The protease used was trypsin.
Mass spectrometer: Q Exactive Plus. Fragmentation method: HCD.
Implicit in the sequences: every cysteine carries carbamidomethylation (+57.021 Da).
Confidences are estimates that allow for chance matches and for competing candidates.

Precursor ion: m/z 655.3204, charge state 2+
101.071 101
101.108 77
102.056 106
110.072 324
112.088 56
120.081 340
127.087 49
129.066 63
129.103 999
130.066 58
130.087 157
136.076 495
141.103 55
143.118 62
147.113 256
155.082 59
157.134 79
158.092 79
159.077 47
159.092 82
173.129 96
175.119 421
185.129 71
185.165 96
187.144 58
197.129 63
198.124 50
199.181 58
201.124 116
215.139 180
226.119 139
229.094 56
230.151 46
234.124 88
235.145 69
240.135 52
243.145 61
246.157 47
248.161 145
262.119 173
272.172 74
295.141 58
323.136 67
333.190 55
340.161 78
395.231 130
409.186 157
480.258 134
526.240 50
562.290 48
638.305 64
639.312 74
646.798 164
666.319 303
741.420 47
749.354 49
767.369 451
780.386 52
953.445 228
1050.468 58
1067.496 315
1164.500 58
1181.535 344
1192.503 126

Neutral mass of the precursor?
(m/z − 1.00728) × 2 = 1308.626 Da.

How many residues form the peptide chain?
A total of 11 residues.

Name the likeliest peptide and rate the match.
KNNWTGEFSAR
Chance of being right: 99%
Competing matches: none found

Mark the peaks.
767.369 → y7
175.119 → y1
1181.535 → y10
120.081 → F immonium
1067.496 → y9
666.319 → y6
953.445 → y8
646.798 → precursor-NH3^2
226.119 → b2-NH3
480.258 → y4
102.056 → E immonium
159.092 → W immonium
158.092 → y1-NH3
340.161 → b3-NH3
101.108 → a1
243.145 → b2
1164.500 → y10-NH3
1050.468 → y9-NH3
229.094 → internal NN
112.088 → R-NH3 immonium
333.190 → y3
526.240 → b4-NH3
749.354 → y7-H2O
159.077 → internal TG
246.157 → y2

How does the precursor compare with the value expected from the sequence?
The computed m/z is 655.3178; the error is therefore +3.9 ppm.

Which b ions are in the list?
b2.

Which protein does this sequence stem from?
BRISC and BRCA1-A complex member 2 (BABAM2, Q9NXR7), residues 162 to 172.

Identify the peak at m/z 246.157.
The peak at m/z 246.157 is the ion y2, which here means the last 2 residues (AR), charge 1+.